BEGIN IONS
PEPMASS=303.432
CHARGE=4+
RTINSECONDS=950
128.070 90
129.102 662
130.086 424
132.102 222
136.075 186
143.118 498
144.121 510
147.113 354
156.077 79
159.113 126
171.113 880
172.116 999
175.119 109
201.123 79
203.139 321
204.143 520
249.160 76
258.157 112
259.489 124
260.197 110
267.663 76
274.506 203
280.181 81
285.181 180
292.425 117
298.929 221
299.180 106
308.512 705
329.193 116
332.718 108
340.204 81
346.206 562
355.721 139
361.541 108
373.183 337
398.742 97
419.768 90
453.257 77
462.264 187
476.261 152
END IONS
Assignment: RTDKRFFLK (confidence 99%)
PTMs: none | Share of listed intensity explained: 28% | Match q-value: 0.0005 | From protein: Origin recognition complex subunit 5 (ORC5, O43913) | Taxon: Homo sapiens | Precursor neutral mass: 1209.699 Da
Marked peaks:
147.113 → y1
260.197 → y2
355.721 → y5^2
419.768 → y6^2
280.181 → y6^3
258.157 → b2
373.183 → b3
329.193 → b5^2
476.261 → b7^2
129.102 → y1-H2O
130.086 → y1-NH3
298.929 → precursor-H2O^4
299.180 → precursor-H2O^4 13C

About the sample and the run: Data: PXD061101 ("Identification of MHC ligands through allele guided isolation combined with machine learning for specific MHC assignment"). This sample is of Homo sapiens origin. Recorded for this sample: strain: LP-1; material: cell line MHC class I immunopeptides; extract: 35% acetonitrile C18 elution. Peptides analyzed as is, no protease digest. Note that the data were acquired on Q Exactive with HCD fragmentation.